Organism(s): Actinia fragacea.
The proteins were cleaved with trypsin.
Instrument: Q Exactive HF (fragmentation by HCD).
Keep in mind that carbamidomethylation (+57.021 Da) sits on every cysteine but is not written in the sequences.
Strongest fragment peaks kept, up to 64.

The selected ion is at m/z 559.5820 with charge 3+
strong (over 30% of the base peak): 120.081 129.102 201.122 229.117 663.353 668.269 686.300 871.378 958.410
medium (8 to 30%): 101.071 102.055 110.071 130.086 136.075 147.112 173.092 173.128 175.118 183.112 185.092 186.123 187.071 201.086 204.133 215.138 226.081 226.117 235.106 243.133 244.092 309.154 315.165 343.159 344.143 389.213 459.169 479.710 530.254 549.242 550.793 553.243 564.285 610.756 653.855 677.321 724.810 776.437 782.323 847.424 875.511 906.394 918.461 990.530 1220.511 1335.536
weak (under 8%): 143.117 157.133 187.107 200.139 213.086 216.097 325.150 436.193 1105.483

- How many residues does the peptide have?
  Length: 15 residues.

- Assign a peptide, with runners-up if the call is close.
  - IDLDDFSGQHCGQGK (prob. 99%)

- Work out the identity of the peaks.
  101.071 imm. Q, 110.071 imm. H, 120.081 imm. F, 129.102 y1-H2O, 130.086 y1-NH3, 147.112 y1, 186.123 y2-H2O, 187.107 y2-NH3, 201.122 a2, 204.133 y2, 229.117 b2, 235.106 int(FS), 315.165 y3-NH3, 344.143 int(DLD), 389.213 y4, 436.193 y8^2, 459.169 int(DLDD), 479.710 y9^2, 549.242 y5, 553.243 y10^2, 610.756 y11^2, 668.269 y12^2, 686.300 y6, 724.810 y13^2, 782.323 y14^2, 871.378 y8, 958.410 y9, 1105.483 y10, 1220.511 y11, 1335.536 y12